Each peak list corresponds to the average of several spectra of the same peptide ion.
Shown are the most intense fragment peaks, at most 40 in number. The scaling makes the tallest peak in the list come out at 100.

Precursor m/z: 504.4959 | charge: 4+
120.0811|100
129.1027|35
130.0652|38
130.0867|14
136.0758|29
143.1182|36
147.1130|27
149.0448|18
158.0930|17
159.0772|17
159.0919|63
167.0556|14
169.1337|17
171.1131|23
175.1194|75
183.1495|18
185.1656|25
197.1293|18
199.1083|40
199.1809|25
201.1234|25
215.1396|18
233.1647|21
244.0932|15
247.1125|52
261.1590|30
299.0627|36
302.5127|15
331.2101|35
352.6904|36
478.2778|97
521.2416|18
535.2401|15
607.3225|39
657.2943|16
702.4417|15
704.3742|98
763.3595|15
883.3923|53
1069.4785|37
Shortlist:
* AGDDAARPEWLEPEFGVR [0.99]
Mods: none
Chemical formula: C89H131N25O29
Calculated mass: 2013.9545 Da
Matched intensity: 52%
Order not fixed by the main ion series: A1-D3, D4-R7, P8-E9, L11-E12, G16-V17
Annotation:
- immonium F, 120.08
- y1-NH3, 158.09
- immonium W, 159.09
- y1, 175.12
- b3, 244.09
- y3, 331.21
- y6^2+, 352.69
- y4, 478.28
- b10^2+, 535.24
- y5, 607.32
- b7, 657.29
- y6, 704.37
- b9, 883.39
- b10, 1069.48

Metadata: Source organism: Escherichia coli. Fragmentation = HCD.